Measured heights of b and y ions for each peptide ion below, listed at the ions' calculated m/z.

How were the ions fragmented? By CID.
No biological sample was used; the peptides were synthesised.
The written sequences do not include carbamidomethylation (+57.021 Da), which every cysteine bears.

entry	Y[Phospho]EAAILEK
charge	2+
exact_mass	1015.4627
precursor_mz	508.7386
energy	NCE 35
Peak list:
147.113 = 30 = y1;
276.155 = 160 = y2;
373.080 = 669 = b2;
387.224 = 30 = y7^2;
389.239 = 779 = y3;
444.117 = 360 = b3;
502.324 = 360 = y4;
515.154 = 80 = b4;
573.361 = 380 = y5;
628.238 = 529 = b5;
644.398 = 999 = y6;
741.322 = 220 = b6;
773.440 = 60 = y7;
870.365 = 200 = b7

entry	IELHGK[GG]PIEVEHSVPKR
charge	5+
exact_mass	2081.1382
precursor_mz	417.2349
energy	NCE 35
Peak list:
175.119 = 50 = y1;
200.637 = 110 = y3^2;
241.814 = 40 = y6^3;
243.134 = 250 = b2;
247.142 = 30 = b4^2;
250.171 = 10 = y4^2;
275.653 = 60 = b5^2;
284.828 = 20 = y7^3;
293.687 = 40 = y5^2;
303.214 = 30 = y2;
317.851 = 300 = y8^3;
334.863 = 50 = b8^3;
356.218 = 10 = b3;
360.865 = 20 = y9^3;
362.217 = 569 = y6^2;
377.877 = 130 = b9^3;
396.722 = 150 = b6^2;
398.559 = 170 = y10^3;
400.267 = 250 = y3;
426.738 = 210 = y7^2;
430.910 = 749 = y11^3;
445.248 = 150 = b7^2;
453.914 = 30 = b11^3;
476.272 = 589 = y8^2;
493.277 = 999 = b4;
499.335 = 50 = y4;
499.600 = 10 = b12^3;
501.790 = 90 = b8^2;
511.623 = 20 = y12^3;
528.611 = 40 = b13^3;
530.630 = 170 = y13^3;
540.793 = 470 = y9^2;
550.298 = 70 = b5;
566.311 = 250 = b9^2;
576.316 = 110 = y14^3;
586.367 = 90 = y5;
597.336 = 100 = y10^2;
614.011 = 20 = y15^3;
615.846 = 40 = b10^2;
636.683 = 40 = b16^3;
645.862 = 290 = y11^2;
680.367 = 20 = b11^2;
792.436 = 20 = b6;
889.489 = 10 = b7

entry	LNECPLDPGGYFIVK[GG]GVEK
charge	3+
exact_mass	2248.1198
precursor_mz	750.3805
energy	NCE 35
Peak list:
228.134 = 30 = b2;
276.155 = 10 = y2;
357.177 = 90 = b3;
375.224 = 20 = y3;
387.229 = 20 = y6^2;
432.245 = 120 = y4;
443.771 = 40 = y7^2;
517.208 = 140 = b4;
598.837 = 20 = y9^2;
614.260 = 20 = b5;
627.348 = 30 = y10^2;
655.859 = 30 = y11^2;
674.383 = 150 = y5;
704.385 = 999 = y12^2;
727.344 = 50 = b6;
761.899 = 70 = y13^2;
773.452 = 120 = y6;
818.441 = 50 = y14^2;
842.371 = 190 = b7;
866.967 = 599 = y15^2;
886.536 = 70 = y7;
909.448 = 60 = b15^2;
937.959 = 40 = b16^2;
939.424 = 60 = b8;
946.982 = 639 = y16^2;
987.493 = 20 = b17^2;
996.445 = 20 = b9;
1011.504 = 120 = y17^2;
1033.604 = 60 = y8;
1052.014 = 20 = b18^2;
1053.467 = 30 = b10;
1068.525 = 50 = y18^2;
1216.530 = 40 = b11;
1363.599 = 20 = b12;
1407.763 = 60 = y12